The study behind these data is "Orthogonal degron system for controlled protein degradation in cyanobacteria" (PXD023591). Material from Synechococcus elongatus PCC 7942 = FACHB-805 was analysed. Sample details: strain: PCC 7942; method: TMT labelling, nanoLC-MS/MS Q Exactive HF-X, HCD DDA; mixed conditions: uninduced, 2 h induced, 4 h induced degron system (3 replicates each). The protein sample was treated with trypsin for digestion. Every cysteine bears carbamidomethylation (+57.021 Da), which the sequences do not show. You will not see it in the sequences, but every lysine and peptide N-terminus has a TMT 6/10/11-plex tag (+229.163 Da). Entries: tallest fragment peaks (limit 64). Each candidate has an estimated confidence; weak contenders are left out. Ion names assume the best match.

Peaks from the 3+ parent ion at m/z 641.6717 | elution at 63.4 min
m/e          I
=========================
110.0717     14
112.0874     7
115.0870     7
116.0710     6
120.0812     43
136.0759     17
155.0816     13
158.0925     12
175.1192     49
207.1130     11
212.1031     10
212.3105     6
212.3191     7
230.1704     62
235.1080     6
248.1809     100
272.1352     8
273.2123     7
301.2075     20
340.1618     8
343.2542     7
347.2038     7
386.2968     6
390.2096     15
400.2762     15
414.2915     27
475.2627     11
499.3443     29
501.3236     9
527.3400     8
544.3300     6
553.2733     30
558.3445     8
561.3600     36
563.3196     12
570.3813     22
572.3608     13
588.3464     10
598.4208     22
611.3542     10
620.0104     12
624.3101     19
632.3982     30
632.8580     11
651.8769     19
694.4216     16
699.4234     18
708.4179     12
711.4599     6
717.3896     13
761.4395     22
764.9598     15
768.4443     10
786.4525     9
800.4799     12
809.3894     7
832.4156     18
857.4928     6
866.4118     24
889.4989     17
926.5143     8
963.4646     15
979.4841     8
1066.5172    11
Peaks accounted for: 175.1192 y1, 347.2038 y3, 475.2627 y4, 588.3464 y5, 717.3896 y6, 832.4156 y7, 979.4841 y8, 1066.5172 y9, 343.2542 b1, 400.2762 b2, 499.3443 b3, 570.3813 b4, 699.4234 b5, 786.4525 b6, 857.4928 b7, 158.0925 y1-NH3, 768.4443 b6-H2O, 926.5143 b8-H2O, 112.0874 imm. R-NH3, 120.0812 imm. F, 230.1704 intact tag
Candidates:
#1 LGVAESASFDEIQATR, probability 99%
Modifications: only the fixed ones
Chemical formula: C80[13C]4H136N21[15N]O29
Monoisotopic mass: 1921.9948 Da
Mass error: -0.8 ppm
Share of listed intensity explained: 36%
Protein match: Molecular chaperone DnaJ (Synpcc7942_0558, Q31QS9)
Position in protein: 10-25
Protein's organism: Synechococcus elongatus
Neutral mass: 1921.993 Da
Stretches of unproven order: A14-T15